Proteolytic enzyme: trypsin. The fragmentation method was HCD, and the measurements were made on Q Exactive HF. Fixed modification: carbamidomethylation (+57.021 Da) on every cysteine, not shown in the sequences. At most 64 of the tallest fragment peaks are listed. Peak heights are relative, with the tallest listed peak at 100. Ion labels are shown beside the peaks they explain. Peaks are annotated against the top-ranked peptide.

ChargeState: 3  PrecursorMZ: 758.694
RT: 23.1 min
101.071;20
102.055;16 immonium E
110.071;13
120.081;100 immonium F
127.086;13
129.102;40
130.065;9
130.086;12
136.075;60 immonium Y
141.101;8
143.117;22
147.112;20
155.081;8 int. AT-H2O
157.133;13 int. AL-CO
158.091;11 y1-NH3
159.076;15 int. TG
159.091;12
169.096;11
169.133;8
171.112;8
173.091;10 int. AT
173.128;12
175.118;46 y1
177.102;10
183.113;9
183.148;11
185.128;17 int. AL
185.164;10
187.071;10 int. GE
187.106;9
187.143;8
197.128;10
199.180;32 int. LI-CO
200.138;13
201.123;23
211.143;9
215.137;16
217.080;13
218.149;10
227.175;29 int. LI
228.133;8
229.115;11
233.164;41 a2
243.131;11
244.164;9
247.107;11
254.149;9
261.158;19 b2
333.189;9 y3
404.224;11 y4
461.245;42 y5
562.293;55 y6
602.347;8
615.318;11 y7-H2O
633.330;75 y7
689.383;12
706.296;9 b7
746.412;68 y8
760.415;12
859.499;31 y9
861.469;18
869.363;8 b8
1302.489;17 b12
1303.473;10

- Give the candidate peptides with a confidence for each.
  {"LFGDSGEYSCDALIIATGASAR": 0.99}